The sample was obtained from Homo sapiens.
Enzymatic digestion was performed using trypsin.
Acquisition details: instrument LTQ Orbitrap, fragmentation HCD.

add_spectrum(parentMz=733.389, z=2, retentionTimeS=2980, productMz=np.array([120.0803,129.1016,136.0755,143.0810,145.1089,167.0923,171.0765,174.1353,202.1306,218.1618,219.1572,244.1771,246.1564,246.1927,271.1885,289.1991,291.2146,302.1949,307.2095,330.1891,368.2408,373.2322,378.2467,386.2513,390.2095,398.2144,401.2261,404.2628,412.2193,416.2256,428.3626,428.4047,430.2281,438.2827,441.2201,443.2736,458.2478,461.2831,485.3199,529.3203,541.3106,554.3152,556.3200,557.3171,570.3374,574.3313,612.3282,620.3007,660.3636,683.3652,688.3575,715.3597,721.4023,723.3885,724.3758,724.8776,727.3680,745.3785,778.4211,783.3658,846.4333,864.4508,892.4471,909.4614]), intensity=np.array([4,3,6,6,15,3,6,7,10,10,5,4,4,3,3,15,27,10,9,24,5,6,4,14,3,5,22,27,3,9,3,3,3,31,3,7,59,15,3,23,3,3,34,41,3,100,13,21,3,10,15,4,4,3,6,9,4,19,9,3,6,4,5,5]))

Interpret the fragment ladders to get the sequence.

The uncharged mass of the precursor at m/z 733.389 (2+) is 1464.763 Da.

Take water plus a proton (19.018) as the start and read the y series from the C-terminus:
y1 291.2146: +272.1968 = K(+144.10)
y2 404.2628: +113.0482 = P(+15.99)
y3 461.2831: +57.0203 = G
y4 574.3313: +113.0482 = P(+15.99)
y5 721.4023: +147.0710 = F
y6 778.4211: +57.0188 = G
y7 909.4614: +131.0403 = M
From the final y ion to the whole peptide (MH+): 556.31 = an unread stretch

The b ladder begins at 1.007 (a proton) and is read from the N-terminus:
b1 202.1306: +201.1233 = G with the terminal +144.10
b2 330.1891: +128.0585 = Q
b3 401.2261: +71.0370 = A
b4 458.2478: +57.0217 = G
b5 557.3171: +99.0693 = V
b6 688.3575: +131.0404 = M
b7 745.3785: +57.0210 = G
b8 892.4471: +147.0686 = F

The matching peptide is [+144.1021]-GQAGVMGFP[+15.9949]GP[+15.9949]K[+144.1021]; 1464.764 Da is its calculated mass.

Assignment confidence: 0.90
Peaks accounted for:
  120.0803 immonium F
  143.0810 int P[+15.9949]G-CO
  145.1089 intact tag
  171.0765 int P[+15.9949]G
  174.1353 a1
  202.1306 b1
  291.2146 y1
  302.1949 a2
  330.1891 b2
  373.2322 a3
  386.2513 y2-H2O
  401.2261 b3
  404.2628 y2
  441.2201 b4-NH3
  443.2736 y3-H2O
  458.2478 b4
  461.2831 y3
  529.3203 a5
  556.3200 y4-H2O
  557.3171 b5
  574.3313 y4
  660.3636 a6
  688.3575 b6
  721.4023 y5
  724.8776 p-NH3 2+
  727.3680 b7-H2O
  745.3785 b7
  778.4211 y6
  864.4508 a8
  892.4471 b8
  909.4614 y7